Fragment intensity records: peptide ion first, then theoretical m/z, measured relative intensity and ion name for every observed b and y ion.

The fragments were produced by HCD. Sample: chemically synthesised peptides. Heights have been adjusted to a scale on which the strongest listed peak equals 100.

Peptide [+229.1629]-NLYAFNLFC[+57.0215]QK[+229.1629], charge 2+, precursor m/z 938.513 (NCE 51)
• 344.213:100% = b1
• 376.276:7% = y1
• 457.297:40% = b2
• 504.334:2% = y2
• 620.361:25% = b3
• 664.365:2% = y3
• 691.398:12% = b4
• 838.466:2% = b5
• 952.509:2% = b6

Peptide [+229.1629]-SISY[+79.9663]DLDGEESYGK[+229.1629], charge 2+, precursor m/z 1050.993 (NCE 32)
• 317.202:36% = b1
• 376.276:25% = y1
• 430.286:45% = b2
• 433.297:41% = y2
• 517.318:15% = b3
• 596.361:20% = y3
• 683.393:34% = y4
• 760.348:6% = b4
• 812.435:19% = y5
• 875.375:54% = b5
• 941.478:4% = y6
• 988.459:16% = b6
• 998.499:100% = y7
• 1103.486:70% = b7
• 1113.526:16% = y8
• 1160.507:6% = b8
• 1226.610:37% = y9
• 1289.550:9% = b9
• 1341.637:8% = y10
• 1418.593:10% = b10
• 1505.625:3% = b11
• 1584.667:4% = y11
• 1671.699:12% = y12
• 1784.783:3% = y13

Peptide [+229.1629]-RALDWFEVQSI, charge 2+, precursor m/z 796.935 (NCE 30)
• 132.102:9% = y1
• 219.134:12% = y2
• 347.193:9% = y3
• 386.271:3% = b1
• 436.253:3% = b5++
• 446.261:2% = y4
• 509.787:9% = b6++
• 570.393:3% = b3
• 574.309:72% = b7++
• 623.843:50% = b8++
• 685.419:38% = b4
• 687.872:100% = b9++
• 722.372:14% = y6
• 731.388:40% = b10++
• 871.499:3% = b5
• 908.451:2% = y7
• 1018.567:5% = b6
• 1147.610:21% = b7
• 1246.678:12% = b8
• 1374.737:3% = b9

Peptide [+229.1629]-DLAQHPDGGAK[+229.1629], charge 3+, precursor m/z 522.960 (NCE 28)
• 345.197:3% = b1
• 376.276:9% = y1
• 387.221:100% = y6++
• 397.722:40% = b5++
• 446.248:2% = b6++
• 447.313:5% = y2
• 455.751:11% = y7++
• 458.281:2% = b2
• 503.761:21% = b7++
• 504.334:5% = y3
• 529.318:8% = b3
• 532.272:6% = b8++
• 560.783:3% = b9++
• 561.356:30% = y4
• 596.301:2% = b10++
• 611.841:3% = y10++
• 657.377:63% = b4
• 676.383:19% = y5
• 773.435:51% = y6
• 794.436:39% = b5

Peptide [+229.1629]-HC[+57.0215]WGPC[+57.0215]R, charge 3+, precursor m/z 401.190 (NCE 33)
• 175.119:20% = y1
• 184.118:10% = b1++
• 216.605:12% = y3++
• 245.116:4% = y4++
• 264.134:10% = b2++
• 335.150:9% = y2
• 357.173:6% = b3++
• 367.229:65% = b1
• 385.684:4% = b4++
• 432.202:42% = y3
• 489.224:100% = y4
• 527.260:35% = b2
• 675.303:20% = y5
• 713.339:1% = b3
• 770.361:2% = b4
• 835.334:5% = y6

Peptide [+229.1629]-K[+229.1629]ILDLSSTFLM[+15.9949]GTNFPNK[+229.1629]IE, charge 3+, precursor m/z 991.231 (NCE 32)
• 294.218:1% = b1++
• 407.302:3% = b3++
• 415.253:10% = y5++
• 464.815:35% = b4++
• 488.787:4% = y6++
• 521.357:7% = b5++
• 564.873:14% = b6++
• 587.428:5% = b1
• 608.389:15% = b7++
• 618.402:7% = y3
• 624.843:2% = y9++
• 658.913:46% = b8++
• 698.361:1% = y10++
• 732.445:63% = y4
• 754.903:2% = y11++
• 788.989:56% = b10++
• 813.596:3% = b3
• 829.498:100% = y5
• 862.507:20% = b11++
• 891.018:9% = b12++
• 928.623:13% = b4
• 941.542:6% = b13++
• 976.567:22% = y6
• 998.563:8% = b14++
• 1072.097:6% = b15++
• 1090.609:16% = y7
• 1128.739:7% = b6
• 1191.657:6% = y8
• 1215.771:4% = b7
• 1248.679:22% = y9
• 1316.819:7% = b8
• 1395.714:6% = y10
• 1463.887:7% = b9
• 1576.971:4% = b10

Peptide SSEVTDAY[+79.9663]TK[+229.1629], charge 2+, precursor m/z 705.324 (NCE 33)
• 175.071:16% = b2
• 304.114:84% = b3
• 376.276:39% = y1
• 403.182:25% = b4
• 453.712:9% = y5++
• 477.323:68% = y2
• 504.230:28% = b5
• 553.770:5% = y7++
• 619.257:4% = b6
• 690.294:3% = b7
• 720.353:64% = y3
• 791.390:64% = y4
• 906.417:76% = y5
• 1007.465:100% = y6
• 1106.533:10% = y7

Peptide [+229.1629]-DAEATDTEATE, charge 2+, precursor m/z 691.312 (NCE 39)
• 148.060:5% = y1
• 249.108:11% = y2
• 345.197:29% = b1
• 416.234:24% = b2
• 545.277:96% = b3
• 616.314:75% = b4
• 717.362:16% = b5
• 832.389:100% = b6
• 933.436:23% = b7
• 1062.479:2% = b8
• 1133.516:3% = b9

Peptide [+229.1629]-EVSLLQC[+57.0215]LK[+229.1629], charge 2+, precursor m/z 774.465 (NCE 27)
• 359.213:100% = b1
• 376.276:95% = y1
• 458.281:82% = b2
• 489.360:30% = y2
• 545.313:38% = b3
• 595.362:3% = y8++
• 649.390:56% = y3
• 658.397:67% = b4
• 771.481:64% = b5
• 777.449:76% = y4
• 890.533:41% = y5
• 899.540:26% = b6
• 1003.617:16% = y6
• 1059.571:12% = b7
• 1090.649:36% = y7
• 1172.655:16% = b8
• 1189.718:22% = y8

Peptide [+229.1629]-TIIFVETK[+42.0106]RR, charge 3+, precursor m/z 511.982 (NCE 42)
• 175.119:44% = y1
• 251.166:3% = y3++
• 301.690:28% = y4++
• 331.220:35% = y2
• 366.212:2% = y5++
• 415.746:5% = y6++
• 444.302:94% = b2
• 489.280:9% = y7++
• 545.822:10% = y8++
• 557.386:100% = b3
• 602.373:17% = y4
• 680.414:6% = b9++
• 704.454:50% = b4
• 731.416:5% = y5
• 803.523:6% = b5
• 830.484:4% = y6
• 932.565:4% = b6
• 977.553:5% = y7
• 1090.637:1% = y8

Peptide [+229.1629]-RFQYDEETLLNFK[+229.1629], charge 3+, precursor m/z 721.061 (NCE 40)
• 193.639:3% = b1++
• 262.176:1% = y2++
• 267.173:2% = b2++
• 331.203:5% = b3++
• 376.276:98% = y1
• 386.271:11% = b1
• 412.734:4% = b4++
• 470.248:100% = b5++
• 523.344:50% = y2
• 533.340:10% = b2
• 534.769:28% = b6++
• 599.291:52% = b7++
• 637.387:70% = y3
• 649.814:34% = b8++
• 661.398:4% = b3
• 706.356:7% = b9++
• 750.471:39% = y4
• 762.898:1% = b10++
• 819.920:1% = b11++
• 824.462:4% = b4
• 863.555:9% = y5
• 939.489:31% = b5
• 964.603:5% = y6
• 1068.531:10% = b6
• 1093.646:2% = y7
• 1197.574:15% = b7
• 1222.688:1% = y8
• 1298.621:10% = b8
• 1411.706:4% = b9

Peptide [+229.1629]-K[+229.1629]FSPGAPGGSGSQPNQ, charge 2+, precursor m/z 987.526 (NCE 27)
• 147.076:2% = y1
• 261.119:6% = y2
• 358.172:100% = y3
• 486.231:5% = y4
• 573.263:1% = y5
• 587.428:7% = b1
• 629.371:1% = b9++
• 630.284:2% = y6
• 672.887:2% = b10++
• 701.398:2% = b11++
• 717.316:2% = y7
• 734.497:7% = b2
• 744.914:8% = b12++
• 774.338:2% = y8
• 808.943:83% = b13++
• 821.529:20% = b3
• 831.359:1% = y9
• 857.470:3% = b14++
• 914.491:30% = b15++
• 928.412:43% = y10
• 975.603:5% = b5
• 999.449:3% = y11
• 1046.640:55% = b6
• 1153.523:9% = y13
• 1200.714:2% = b8
• 1240.555:2% = y14
• 1257.736:3% = b9
• 1344.768:3% = b10
• 1401.789:2% = b11
• 1488.821:4% = b12
• 1616.880:17% = b13

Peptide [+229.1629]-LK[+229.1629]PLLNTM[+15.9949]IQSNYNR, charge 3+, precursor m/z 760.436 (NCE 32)
• 175.119:30% = y1
• 289.162:8% = y2
• 343.254:46% = b1
• 350.760:71% = b2++
• 399.286:6% = b3++
• 447.725:4% = y7++
• 452.225:8% = y3
• 455.828:73% = b4++
• 512.370:92% = b5++
• 566.268:11% = y4
• 569.392:100% = b6++
• 571.767:4% = y9++
• 619.915:82% = b7++
• 653.300:60% = y5
• 693.433:62% = b8++
• 700.512:30% = b2
• 749.975:20% = b9++
• 781.359:74% = y6
• 790.398:5% = y13++
• 814.005:17% = b10++
• 857.521:7% = b11++
• 894.443:63% = y7
• 910.649:11% = b4
• 969.027:29% = y14++
• 1023.733:13% = b5
• 1041.478:12% = y8
• 1053.095:8% = b14++
• 1137.776:15% = b6
• 1142.526:11% = y9
• 1256.569:13% = y10
• 1579.790:9% = y13

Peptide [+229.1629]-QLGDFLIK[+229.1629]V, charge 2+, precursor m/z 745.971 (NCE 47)
• 358.229:82% = b1
• 471.313:15% = b2
• 475.344:35% = y2
• 528.334:8% = b3
• 588.428:18% = y3
• 643.361:100% = b4
• 701.512:6% = y4
• 790.430:39% = b5
• 848.581:5% = y5
• 903.514:20% = b6
• 1016.598:5% = b7
• 1020.629:3% = y7
• 1133.713:2% = y8